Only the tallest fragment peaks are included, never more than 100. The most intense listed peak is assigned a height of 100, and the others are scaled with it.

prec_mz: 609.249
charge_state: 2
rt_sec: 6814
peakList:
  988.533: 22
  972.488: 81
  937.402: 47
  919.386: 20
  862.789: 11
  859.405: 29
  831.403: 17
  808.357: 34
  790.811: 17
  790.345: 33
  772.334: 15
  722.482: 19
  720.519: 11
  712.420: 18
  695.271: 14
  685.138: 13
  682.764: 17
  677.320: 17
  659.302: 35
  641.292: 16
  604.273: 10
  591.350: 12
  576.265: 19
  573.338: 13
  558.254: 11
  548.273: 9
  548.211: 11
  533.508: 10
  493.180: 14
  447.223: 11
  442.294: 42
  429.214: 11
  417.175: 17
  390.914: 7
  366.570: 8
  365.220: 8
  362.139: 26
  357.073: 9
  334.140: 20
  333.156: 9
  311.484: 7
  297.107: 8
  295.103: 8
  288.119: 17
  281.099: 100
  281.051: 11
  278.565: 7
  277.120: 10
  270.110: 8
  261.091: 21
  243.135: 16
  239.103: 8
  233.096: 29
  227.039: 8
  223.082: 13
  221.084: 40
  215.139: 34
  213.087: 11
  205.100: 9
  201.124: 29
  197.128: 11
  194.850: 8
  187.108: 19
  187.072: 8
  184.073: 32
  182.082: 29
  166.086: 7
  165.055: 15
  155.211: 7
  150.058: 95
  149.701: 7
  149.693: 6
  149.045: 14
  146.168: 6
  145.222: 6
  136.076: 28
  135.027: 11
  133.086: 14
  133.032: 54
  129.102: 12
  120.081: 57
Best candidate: ELFGETMEMM 99%
Monoisotopic mass: 1216.4814 Da; Intensity explained: 39%; Bond coverage: 7 of 9; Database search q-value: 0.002; Taxon: Homo sapiens; Precursor neutral mass: 1216.483 Da
Peak labels: 120.08: Imm-F | 150.06: y(1) | 215.14: a(2) | 243.14: b(2) | 270.11: int. GET-H2O | 281.10: y(2) | 288.12: int. GET | 334.14: int. FGE | 362.14: int. ETM | 429.21: b(4)-H2O | 447.22: b(4) | 493.18: int. TMEM | 548.27: a(5) | 558.25: b(5)-H2O | 576.27: b(5) | 659.30: b(6)-H2O | 677.32: b(6) | 790.35: b(7)-H2O | 808.36: b(7) | 919.39: b(8)-H2O | 937.40: b(8)

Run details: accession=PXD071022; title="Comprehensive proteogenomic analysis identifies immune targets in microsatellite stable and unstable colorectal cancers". Source species: Homo sapiens. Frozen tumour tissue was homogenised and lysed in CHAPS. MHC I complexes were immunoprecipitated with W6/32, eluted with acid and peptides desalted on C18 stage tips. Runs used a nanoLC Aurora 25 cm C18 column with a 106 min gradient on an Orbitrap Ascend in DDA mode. Sample conditions: material: primary tumor tissue (colon); clinical group: colorectal adenocarcinoma; extract: HLA class I peptides (W6/32 immunoprecipitation). The peptides were measured without protease digestion. MS/MS acquired on Orbitrap Ascend.